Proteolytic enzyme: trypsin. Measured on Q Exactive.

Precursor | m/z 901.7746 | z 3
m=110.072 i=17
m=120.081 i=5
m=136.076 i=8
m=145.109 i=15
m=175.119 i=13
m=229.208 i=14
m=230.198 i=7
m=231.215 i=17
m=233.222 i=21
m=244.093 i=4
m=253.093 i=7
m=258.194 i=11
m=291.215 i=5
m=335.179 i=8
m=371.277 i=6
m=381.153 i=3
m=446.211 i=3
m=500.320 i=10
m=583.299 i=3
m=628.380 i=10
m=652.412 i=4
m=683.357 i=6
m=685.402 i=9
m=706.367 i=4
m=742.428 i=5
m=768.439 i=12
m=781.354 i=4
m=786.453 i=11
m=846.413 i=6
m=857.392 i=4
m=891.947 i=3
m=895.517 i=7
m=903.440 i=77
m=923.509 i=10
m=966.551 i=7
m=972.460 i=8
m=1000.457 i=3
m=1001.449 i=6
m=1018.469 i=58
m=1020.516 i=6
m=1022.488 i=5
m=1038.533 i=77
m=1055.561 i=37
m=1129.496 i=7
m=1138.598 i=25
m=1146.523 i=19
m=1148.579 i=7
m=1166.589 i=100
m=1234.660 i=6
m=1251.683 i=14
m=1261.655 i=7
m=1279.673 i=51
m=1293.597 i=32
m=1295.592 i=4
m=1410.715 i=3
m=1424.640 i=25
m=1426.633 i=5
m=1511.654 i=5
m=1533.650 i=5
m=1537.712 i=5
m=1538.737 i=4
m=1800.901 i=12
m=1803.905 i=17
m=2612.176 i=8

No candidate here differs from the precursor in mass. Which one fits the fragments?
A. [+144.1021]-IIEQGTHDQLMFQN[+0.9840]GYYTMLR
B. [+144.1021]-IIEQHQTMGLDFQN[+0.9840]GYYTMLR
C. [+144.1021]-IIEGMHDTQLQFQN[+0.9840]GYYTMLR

The answer is A. Compare the matched b and y ions: 20 for A, 13 for B and 12 for C.

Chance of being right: 99%
Fragment ions: 175.119 is y_1 | 683.357 is y_5 | 846.413 is y_6 | 903.440 is y_7 | 1018.469 is y_8 | 1146.523 is y_9 | 1293.597 is y_10 | 1424.640 is y_11 | 1537.712 is y_12 | 258.194 is b_1 | 371.277 is b_2 | 500.320 is b_3 | 628.380 is b_4 | 685.402 is b_5 | 786.453 is b_6 | 923.509 is b_7 | 1038.533 is b_8 | 1166.589 is b_9 | 1279.673 is b_10 | 1410.715 is b_11 | 1000.457 is y_8-H2O | 1001.449 is y_8-NH3 | 1129.496 is y_9-NH3 | 768.439 is b_6-H2O | 1020.516 is b_8-H2O | 1148.579 is b_9-H2O | 1261.655 is b_10-H2O | 891.947 is b_14-H2O^2 | 230.198 is a_1 | 895.517 is a_7 | 1138.598 is a_9 | 1251.683 is a_10 | 244.093 is int. DQ | 253.093 is int. HD | 381.153 is int. HDQ | 110.072 is H immonium | 120.081 is F immonium | 136.076 is Y immonium | 145.109 is intact tag